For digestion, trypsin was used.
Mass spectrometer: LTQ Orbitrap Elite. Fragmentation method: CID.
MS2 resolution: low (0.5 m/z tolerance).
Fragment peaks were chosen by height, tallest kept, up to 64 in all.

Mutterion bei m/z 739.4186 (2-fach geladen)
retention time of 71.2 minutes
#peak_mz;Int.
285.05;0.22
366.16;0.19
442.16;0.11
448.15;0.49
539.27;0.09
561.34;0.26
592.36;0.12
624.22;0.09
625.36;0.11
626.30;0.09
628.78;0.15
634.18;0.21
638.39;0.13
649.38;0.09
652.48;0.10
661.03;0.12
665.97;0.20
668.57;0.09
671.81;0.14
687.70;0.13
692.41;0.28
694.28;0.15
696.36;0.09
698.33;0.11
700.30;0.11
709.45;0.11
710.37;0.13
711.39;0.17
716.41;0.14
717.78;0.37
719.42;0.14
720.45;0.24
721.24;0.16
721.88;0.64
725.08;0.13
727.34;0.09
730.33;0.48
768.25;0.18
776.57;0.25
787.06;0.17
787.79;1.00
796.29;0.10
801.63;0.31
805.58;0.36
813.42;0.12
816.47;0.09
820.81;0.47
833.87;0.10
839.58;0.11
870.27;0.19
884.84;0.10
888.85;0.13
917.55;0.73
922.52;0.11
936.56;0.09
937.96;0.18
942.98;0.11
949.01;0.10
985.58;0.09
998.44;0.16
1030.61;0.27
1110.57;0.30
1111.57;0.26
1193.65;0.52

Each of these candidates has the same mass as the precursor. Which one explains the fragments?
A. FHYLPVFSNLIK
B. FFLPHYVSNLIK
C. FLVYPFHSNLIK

Result: A, FHYLPVFSNLIK.

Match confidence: 99%
Fragment matches: y7 820.81, y8 917.55, y9 1030.61, y10 1193.65, y11++ 665.97, b2 285.05, b3 448.15, b4 561.34, parent-H2O++ 730.33